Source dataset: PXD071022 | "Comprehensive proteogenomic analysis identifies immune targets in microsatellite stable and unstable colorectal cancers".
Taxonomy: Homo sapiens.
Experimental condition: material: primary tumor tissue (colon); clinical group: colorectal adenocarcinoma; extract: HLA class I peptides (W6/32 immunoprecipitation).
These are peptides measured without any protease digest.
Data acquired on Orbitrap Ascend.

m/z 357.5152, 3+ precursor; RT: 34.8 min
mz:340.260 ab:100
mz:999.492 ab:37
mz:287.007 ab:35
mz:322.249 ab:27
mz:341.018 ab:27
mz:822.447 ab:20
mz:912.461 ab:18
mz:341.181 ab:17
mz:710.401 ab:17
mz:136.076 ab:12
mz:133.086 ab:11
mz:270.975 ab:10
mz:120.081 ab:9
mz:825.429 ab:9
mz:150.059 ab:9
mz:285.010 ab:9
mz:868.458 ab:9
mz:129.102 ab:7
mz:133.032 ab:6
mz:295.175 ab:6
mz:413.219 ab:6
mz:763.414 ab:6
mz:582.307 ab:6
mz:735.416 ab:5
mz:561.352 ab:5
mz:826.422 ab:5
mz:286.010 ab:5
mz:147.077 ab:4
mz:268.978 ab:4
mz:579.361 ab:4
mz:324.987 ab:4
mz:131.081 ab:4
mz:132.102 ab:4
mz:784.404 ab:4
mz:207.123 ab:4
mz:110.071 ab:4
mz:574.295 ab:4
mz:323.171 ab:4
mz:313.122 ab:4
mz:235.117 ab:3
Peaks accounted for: 999.492 is y8+, 912.461 is y7+, 710.401 is y5+, 136.076 is Imm-Y, 825.429 is y6+, 150.059 is y1+, 413.219 is y6++, 582.307 is y4+, 561.352 is internal-KRLY, 131.081 is a2+, 323.171 is b6++, 313.122 is y2+
Proposed peptides:
1. ASSDKRLYM (0.99)
Mods: none
Chemical formula: C45H75N13O15S
Monoisotopic mass: 1069.5226 Da
Precursor mass error: +1.1 ppm
Intensity explained: 27%
Bond coverage: 8 of 8
Precursor neutral mass: 1069.524 Da
Residues whose order the peaks leave open: none